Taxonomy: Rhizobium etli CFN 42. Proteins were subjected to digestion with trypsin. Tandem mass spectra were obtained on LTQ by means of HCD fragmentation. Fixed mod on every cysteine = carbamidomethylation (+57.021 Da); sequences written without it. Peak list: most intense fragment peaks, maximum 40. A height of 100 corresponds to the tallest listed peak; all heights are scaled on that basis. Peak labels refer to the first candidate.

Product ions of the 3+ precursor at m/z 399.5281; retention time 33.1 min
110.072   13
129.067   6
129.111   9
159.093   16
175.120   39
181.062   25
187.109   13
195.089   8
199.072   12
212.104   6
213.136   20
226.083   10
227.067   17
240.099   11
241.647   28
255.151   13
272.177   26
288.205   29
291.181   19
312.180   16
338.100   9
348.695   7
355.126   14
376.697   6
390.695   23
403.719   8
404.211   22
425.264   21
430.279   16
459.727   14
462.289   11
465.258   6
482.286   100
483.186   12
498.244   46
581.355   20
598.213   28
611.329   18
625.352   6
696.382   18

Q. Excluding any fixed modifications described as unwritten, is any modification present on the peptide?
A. No, none.

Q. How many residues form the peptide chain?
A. Its length is 10 residues.

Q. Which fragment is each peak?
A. y1 (175.120), y2 (288.205), y3 (425.264), y3++ (213.136), y4 (482.286), y4++ (241.647), y5 (581.355), y5++ (291.181), y6 (696.382), y6++ (348.695), y4-NH3 (465.258), y7-H2O++ (403.719), y7-NH3++ (404.211), b2-H2O (226.083), b2-NH3 (227.067), b3-H2O (355.126), b4-H2O (483.186), b5-H2O (598.213), int GH (195.089), imm H (110.072)

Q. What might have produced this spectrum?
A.
  QDEQDVGHIR, probability 99%

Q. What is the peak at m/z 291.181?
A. The annotation at m/z 291.181 is y5++, which stands for the last 5 residues (VGHIR), charge 2+.

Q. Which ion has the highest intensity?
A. m/z 482.286 represents y4, namely the last 4 residues (GHIR), charge 1+.